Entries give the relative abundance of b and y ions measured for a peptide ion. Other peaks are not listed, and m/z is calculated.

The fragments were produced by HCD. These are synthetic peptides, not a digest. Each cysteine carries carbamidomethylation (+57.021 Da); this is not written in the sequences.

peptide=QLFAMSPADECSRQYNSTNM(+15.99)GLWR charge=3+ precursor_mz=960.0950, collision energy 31
175.119,50 <y1>
242.150,78 <b2>
361.198,9 <y2>
389.218,59 <b3>
460.255,17 <b4>
531.304,17 <y4>
591.296,5 <b5>
678.339,7 <y5>
792.382,7 <y6>
814.884,5 <y13++>
893.430,5 <y7>
894.899,16 <y14++>
959.420,36 <y15++>
980.462,9 <y8>
1016.934,14 <y16++>
1052.452,17 <y17++>
1094.505,5 <y9>
1100.979,100 <y18++>
1144.495,76 <y19++>
1210.015,40 <y20++>
1245.533,38 <y21++>
1319.068,41 <y22++>

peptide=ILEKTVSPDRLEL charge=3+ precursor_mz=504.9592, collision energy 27
132.102,10 <y1>
227.175,27 <b2>
356.218,3 <b3>
371.708,52 <y6++>
386.234,4 <b7++>
415.224,9 <y7++>
484.313,2 <b4>
530.330,5 <y4>
570.325,5 <b10++>
579.330,22 <y10++>
585.361,5 <b5>
626.867,2 <b11++>
643.851,73 <y11++>
645.357,11 <y5>
684.429,7 <b6>
691.388,21 <b12++>
700.393,100 <y12++>
742.409,86 <y6>
771.461,7 <b7>
829.441,36 <y7>
928.510,12 <y8>
1029.557,22 <y9>
1157.652,2 <y10>

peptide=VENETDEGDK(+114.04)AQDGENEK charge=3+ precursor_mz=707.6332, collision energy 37
147.113,22 <y1>
229.118,84 <b2>
276.155,19 <y2>
343.161,19 <b3>
390.198,43 <y3>
472.204,6 <b4>
519.241,11 <y4>
566.765,4 <y9++>
576.262,92 <y5>
616.257,3 <b10++>
651.776,4 <b11++>
652.789,8 <y11++>
691.289,88 <y6>
717.311,5 <y12++>
817.321,3 <b7>
819.348,45 <y7>
825.348,6 <y14++>
889.869,3 <y15++>
890.385,100 <y8>
1132.523,19 <y9>
1231.507,3 <b10>
1247.550,13 <y10>
1304.571,29 <y11>
1433.614,9 <y12>
1649.688,4 <y14>

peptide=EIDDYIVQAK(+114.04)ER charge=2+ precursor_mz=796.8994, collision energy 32
175.119,7 <y1>
243.134,6 <b2>
304.162,5 <y2>
358.161,2 <b3>
473.188,11 <b4>
546.299,12 <y3>
617.337,29 <y4>
636.251,12 <b5>
745.395,56 <y5>
749.335,3 <b6>
844.464,100 <y6>
957.548,53 <y7>
1120.611,18 <y8>
1235.638,12 <y9>
1350.665,23 <y10>

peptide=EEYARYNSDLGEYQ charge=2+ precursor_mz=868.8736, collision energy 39
147.076,100 <y1>
259.092,15 <b2>
310.140,52 <y2>
422.156,8 <b3>
493.193,1 <b4>
649.294,15 <b5>
812.357,2 <b6>
926.400,5 <b7>
1013.432,3 <b8>
1128.459,78 <b9>
1241.543,5 <b10>
1298.565,15 <b11>
1315.591,2 <y11>
1427.607,18 <b12>
1590.671,1 <b13>

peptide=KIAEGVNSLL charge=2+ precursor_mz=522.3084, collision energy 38
132.102,100 <y1>
242.186,10 <b2>
245.186,25 <y2>
299.682,2 <b6++>
313.223,16 <b3>
356.703,3 <b7++>
400.219,13 <b8++>
442.266,23 <b4>
499.287,42 <b5>
598.356,68 <b6>
712.399,45 <b7>
799.431,42 <b8>
912.515,3 <b9>

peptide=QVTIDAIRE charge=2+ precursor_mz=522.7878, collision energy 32
228.134,10 <b2>
304.162,8 <y2>
329.182,3 <b3>
417.246,5 <y3>
449.261,5 <b8++>
488.283,32 <y4>
603.310,79 <y5>
716.394,27 <y6>
817.441,100 <y7>
916.510,6 <y8>

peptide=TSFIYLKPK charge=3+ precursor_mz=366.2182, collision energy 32
147.113,10 <y1>
189.087,12 <b2>
244.166,100 <y2>
324.708,3 <y5++>
336.155,5 <b3>
372.261,34 <y3>
381.250,2 <y6++>
485.345,25 <y4>
648.408,56 <y5>
761.492,16 <y6>